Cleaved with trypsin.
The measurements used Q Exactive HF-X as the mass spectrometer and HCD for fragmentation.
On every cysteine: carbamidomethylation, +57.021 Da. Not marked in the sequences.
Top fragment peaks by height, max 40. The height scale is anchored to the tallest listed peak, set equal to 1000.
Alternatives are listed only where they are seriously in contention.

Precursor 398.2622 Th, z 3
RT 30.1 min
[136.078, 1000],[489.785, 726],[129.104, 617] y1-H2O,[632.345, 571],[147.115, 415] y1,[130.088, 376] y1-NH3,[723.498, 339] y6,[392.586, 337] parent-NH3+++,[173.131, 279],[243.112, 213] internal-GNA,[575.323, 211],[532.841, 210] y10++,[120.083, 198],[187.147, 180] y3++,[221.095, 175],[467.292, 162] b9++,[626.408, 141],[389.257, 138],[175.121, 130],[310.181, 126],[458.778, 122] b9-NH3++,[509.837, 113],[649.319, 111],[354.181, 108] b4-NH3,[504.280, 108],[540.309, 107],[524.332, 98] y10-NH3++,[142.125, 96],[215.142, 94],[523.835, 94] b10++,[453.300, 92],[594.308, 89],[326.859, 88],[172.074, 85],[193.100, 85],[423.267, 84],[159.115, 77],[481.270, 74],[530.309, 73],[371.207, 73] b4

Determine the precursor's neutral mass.
1191.765 Da, where the mass equals 3 times (m/z − 1.00728).

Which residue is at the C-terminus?
Lysine, K.

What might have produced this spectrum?
KGNAVPRPLLK - 99%

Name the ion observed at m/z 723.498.
m/z: 723.498 | Ion: y6 | Description: the last 6 residues (PRPLLK), charge 1+

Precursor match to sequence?
m/z calculated: 398.2557. Resulting error: +16.4 ppm.

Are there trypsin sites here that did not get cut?
1, located after K1.